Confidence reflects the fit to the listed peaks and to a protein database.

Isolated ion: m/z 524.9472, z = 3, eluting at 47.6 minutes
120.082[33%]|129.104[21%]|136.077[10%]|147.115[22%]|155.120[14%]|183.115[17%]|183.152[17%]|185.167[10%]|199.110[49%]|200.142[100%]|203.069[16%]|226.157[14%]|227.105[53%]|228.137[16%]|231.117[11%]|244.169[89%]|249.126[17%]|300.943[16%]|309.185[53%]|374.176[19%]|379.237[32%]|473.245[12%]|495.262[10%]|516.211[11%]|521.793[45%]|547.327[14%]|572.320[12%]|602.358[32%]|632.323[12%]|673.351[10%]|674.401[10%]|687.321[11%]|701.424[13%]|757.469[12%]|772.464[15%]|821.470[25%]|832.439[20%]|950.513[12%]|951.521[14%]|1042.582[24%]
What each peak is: immonium F (120.082) | y1-18 (129.104) | y1 (147.115) | a2 (200.142) | b2 (228.137) | y4 (495.262) | y9^2 (521.793) | y10^2 (572.320) | y5 (632.323) | y12^2 (673.351) | y7 (832.439) | y9 (1042.582)
Match: NISDTPLSLHFSNK
Confidence: almost certain, 99%
Other candidates: none in contention
Elemental formula: C69H109N19O23 | Calculated monoisotopic mass: 1571.7944 Da | Precursor mass error: +16.1 ppm | Bond coverage: 7 of 13 | Taxon: Leuconostoc gelidum | Order not shown by the fragments: N1-I2, S3-D4, P6-L7, S8-L9, F11-N13

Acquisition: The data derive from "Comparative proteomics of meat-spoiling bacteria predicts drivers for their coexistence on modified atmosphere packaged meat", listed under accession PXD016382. Proteins were proteolysed with trypsin. The mass spectrometer used was Q Exactive HF-X, with HCD as the fragmentation method.